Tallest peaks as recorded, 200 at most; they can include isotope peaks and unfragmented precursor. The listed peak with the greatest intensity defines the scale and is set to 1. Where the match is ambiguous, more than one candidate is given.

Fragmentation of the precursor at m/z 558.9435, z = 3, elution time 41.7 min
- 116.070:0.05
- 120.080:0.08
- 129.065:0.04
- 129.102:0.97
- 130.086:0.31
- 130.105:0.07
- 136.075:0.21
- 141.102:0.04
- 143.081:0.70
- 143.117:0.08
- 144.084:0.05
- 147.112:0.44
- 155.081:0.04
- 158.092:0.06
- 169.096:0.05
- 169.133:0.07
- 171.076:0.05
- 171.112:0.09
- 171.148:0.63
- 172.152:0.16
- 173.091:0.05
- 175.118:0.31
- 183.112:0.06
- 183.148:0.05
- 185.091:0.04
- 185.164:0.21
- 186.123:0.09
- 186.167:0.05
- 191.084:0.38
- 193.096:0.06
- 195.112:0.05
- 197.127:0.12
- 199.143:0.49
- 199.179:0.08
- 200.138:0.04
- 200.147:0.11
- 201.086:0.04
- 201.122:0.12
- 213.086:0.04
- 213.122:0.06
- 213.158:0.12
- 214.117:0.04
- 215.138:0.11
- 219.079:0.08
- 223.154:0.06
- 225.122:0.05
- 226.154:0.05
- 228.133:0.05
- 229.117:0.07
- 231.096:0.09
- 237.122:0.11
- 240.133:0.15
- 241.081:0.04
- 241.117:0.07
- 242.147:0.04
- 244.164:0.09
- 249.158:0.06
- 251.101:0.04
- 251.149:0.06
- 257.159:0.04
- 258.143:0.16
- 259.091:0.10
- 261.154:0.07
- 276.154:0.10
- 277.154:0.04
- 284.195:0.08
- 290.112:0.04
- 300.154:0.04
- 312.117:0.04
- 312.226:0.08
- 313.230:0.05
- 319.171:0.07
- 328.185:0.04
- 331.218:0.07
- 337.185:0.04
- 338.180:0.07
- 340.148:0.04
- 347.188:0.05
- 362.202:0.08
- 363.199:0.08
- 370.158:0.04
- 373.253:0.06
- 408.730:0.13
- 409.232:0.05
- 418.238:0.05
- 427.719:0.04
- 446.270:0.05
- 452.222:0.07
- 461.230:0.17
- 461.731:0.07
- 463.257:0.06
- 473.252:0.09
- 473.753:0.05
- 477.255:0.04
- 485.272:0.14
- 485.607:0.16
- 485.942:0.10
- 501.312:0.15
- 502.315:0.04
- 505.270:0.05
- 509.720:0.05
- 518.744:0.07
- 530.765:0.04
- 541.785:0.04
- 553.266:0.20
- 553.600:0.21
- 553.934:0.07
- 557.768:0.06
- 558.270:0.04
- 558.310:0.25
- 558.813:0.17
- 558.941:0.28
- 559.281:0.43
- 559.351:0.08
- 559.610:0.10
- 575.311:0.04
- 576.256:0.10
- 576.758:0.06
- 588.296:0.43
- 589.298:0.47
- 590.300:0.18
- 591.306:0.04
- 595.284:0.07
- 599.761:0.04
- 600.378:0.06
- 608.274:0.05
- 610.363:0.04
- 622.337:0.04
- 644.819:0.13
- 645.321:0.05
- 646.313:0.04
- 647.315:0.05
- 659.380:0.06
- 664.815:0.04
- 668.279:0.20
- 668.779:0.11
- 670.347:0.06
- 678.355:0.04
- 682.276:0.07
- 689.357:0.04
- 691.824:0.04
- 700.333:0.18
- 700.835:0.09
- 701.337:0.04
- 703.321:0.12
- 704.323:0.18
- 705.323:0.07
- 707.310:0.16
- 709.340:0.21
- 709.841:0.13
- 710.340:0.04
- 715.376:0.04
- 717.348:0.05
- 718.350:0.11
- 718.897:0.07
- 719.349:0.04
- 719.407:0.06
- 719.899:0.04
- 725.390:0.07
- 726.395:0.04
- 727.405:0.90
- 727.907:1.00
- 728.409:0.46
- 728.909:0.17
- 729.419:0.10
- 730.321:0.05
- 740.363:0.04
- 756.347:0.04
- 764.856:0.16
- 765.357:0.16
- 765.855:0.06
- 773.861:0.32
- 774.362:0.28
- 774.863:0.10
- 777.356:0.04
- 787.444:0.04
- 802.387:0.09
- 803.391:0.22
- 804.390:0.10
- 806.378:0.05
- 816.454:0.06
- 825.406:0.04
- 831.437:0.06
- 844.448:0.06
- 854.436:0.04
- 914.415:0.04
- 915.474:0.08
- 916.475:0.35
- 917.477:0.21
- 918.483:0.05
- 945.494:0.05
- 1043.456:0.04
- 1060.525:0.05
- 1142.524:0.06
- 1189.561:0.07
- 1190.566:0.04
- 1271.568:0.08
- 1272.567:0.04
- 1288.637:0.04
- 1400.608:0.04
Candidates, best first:
1. KEEVEDEARELAEK [0.99]
Modified residues: none; Precursor error: -1.3 ppm; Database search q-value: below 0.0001
Fragment annotation:
- 129.102: y1-H2O
- 130.086: y1-NH3
- 130.105: y1-H2O isotope
- 147.112: y1
- 185.091: b3-H2O^2
- 240.133: b2-H2O
- 241.117: b2-NH3
- 258.143: b2
- 276.154: y2
- 277.154: y2 isotope
- 347.188: y3
- 370.158: b3-NH3
- 408.730: y7^2
- 409.232: y7^2 isotope
- 473.252: y8^2
- 473.753: y8^2 isotope
- 530.765: y9^2
- 553.266: parent-NH3^3
- 553.600: parent-NH3^3 isotope
- 553.934: parent-NH3^3 2nd isotope
- 558.941: parent^3
- 595.284: y10^2
- 599.761: b10-NH3^2
- 608.274: b10^2
- 644.819: y11^2
- 645.321: y11^2 isotope
- 664.815: b11^2
- 691.824: b12-NH3^2
- 700.333: b12^2
- 700.835: b12^2 isotope
- 701.337: b12^2 2nd isotope
- 709.340: y12^2
- 709.841: y12^2 isotope
- 710.340: y12^2 2nd isotope
- 727.405: y6-H2O
- 728.409: y6-H2O isotope
- 730.321: b6
- 756.347: b13-NH3^2
- 764.856: b13^2
- 765.357: b13^2 isotope
- 765.855: b13^2 2nd isotope
- 773.861: y13^2
- 774.362: y13^2 isotope
- 774.863: y13^2 2nd isotope
- 816.454: y7
- 945.494: y8
- 1060.525: y9
- 1189.561: y10
- 1190.566: y10 isotope
- 1288.637: y11

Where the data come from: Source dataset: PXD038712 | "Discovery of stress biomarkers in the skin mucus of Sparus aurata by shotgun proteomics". Taxon: Sparus aurata. Experimental condition: material: skin mucus; treatment: hypoxia. Protein cleavage by trypsin. The peptides were measured on Q Exactive.